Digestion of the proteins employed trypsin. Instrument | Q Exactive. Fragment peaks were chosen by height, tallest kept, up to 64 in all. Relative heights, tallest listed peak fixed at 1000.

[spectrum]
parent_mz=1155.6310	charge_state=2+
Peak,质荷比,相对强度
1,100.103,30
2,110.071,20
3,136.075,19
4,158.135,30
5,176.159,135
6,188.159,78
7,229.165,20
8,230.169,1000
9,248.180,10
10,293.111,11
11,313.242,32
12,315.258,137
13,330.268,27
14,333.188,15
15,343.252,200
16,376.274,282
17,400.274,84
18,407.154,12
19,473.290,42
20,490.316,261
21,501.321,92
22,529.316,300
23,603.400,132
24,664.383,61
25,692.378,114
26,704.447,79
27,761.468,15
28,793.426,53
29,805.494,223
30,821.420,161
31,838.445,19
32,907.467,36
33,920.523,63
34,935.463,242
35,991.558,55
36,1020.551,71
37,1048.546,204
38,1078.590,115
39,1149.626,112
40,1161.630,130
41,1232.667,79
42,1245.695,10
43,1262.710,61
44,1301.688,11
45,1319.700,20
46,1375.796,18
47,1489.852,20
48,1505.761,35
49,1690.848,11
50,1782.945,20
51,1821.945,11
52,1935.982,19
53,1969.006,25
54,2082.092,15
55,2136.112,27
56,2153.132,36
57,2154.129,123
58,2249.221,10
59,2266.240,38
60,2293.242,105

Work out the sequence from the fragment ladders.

Precursor m/z = 1155.6310, charge = 2+, neutral mass = 2309.247 Da.

Here is the y series, read from the C-terminus and starting from water plus a proton (19.018):
y1 376.274: +357.256 = K(+229.16)
y2 490.316: +114.042 = N
y3 603.400: +113.084 = L/I
y4 704.447: +101.047 = T
y5 805.494: +101.047 = T
y6 920.523: +115.029 = D
y7 991.558: +71.035 = A
y8 1078.590: +87.032 = S
y9 1149.626: +71.036 = A
y10 1262.710: +113.084 = L/I
y11 1375.796: +113.086 = L/I
MH+ - last y ion: 934.46 = a gap, not read here

The b series is read from the N-terminus and starts from a proton (1.007):
b1 343.252: +342.245 = L/I with the terminal +229.16
b2 400.274: +57.022 = G
b3 529.316: +129.042 = E
b4 692.378: +163.062 = Y
b5 821.420: +129.042 = E
b6 935.463: +114.043 = N
b7 1048.546: +113.083 = L/I
b8 1161.630: +113.084 = L/I
b9 1232.667: +71.037 = A
b10 1319.700: +87.033 = S
b? 1505.761: +186.061 = a mass that would fit W, or A + D, or E + G

The spectrum matches [+229.1629]-LGEYENLLASADTTLNK[+229.1629], whose calculated mass is 2309.252 Da. The steps do not tell L from I, so the letters chosen there are not shown by the ladders.

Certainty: firm
Peak assignments: 230.169 (cleaved tag), 529.316 (b3), 376.274 (y1), 490.316 (y2), 935.463 (b6), 805.494 (y5), 1048.546 (b7), 343.252 (b1), 821.420 (b5), 315.258 (a1), 603.400 (y3), 1161.630 (b8), 1078.590 (y8), 692.378 (b4), 1149.626 (y9), 501.321 (a3), 400.274 (b2), 704.447 (y4), 1232.667 (b9), 1020.551 (a7), 920.523 (y6), 664.383 (a4), 1262.710 (y10), 991.558 (y7), 793.426 (a5), 473.290 (y2-NH3), 907.467 (a6), 1505.761 (b12), 1319.700 (b10), 136.075 (immonium Y), 1375.796 (y11), 407.154 (int. YEN), 1301.688 (b10-H2O), 293.111 (int. EY)